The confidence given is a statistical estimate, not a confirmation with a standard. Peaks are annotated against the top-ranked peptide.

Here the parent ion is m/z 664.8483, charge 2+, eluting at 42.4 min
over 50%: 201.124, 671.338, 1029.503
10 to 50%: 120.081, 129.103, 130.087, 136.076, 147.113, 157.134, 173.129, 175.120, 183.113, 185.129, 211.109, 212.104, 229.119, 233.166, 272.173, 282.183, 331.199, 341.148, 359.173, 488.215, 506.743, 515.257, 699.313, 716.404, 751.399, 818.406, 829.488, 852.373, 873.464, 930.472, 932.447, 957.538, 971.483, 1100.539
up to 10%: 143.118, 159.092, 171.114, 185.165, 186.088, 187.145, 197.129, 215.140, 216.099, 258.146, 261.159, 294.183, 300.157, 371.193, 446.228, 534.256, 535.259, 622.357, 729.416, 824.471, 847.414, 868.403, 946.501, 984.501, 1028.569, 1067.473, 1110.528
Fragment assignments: y1 +K 147.113; y3 +PS 331.199; y4 +D 446.228; y6 +PQ 671.338; y7 +F 818.406; y8 +N 932.447; y9 +P 1029.503; y9^2 515.257; b2 +LS 201.124; y1-18 129.103; y1-17 130.087; y9-17^2 506.743; b2-18 183.113; b3-18 282.183; a2 173.129; VP internal 197.129; PN internal 212.104; PQD internal 341.148; PNF internal 359.173; FPQD internal 488.215; PNFPQD internal 699.313; imm F 120.081
Top candidate: LSVPNFPQDPSK
Conf.: 0.99
Elemental formula: C60H93N15O19
Calculated mass: 1327.6772 Da
Mass error: +3.6 ppm
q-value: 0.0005
Order not fixed by the main ion series: L1-S2, P7-Q8, P10-S11

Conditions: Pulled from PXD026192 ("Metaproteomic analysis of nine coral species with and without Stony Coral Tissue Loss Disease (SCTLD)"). Recorded for this sample: organism: Pseudodiploria clivosa; material: coral nubbin (tissue with skeleton). The protease used was trypsin. Acquisition was done on Orbitrap Fusion Lumos.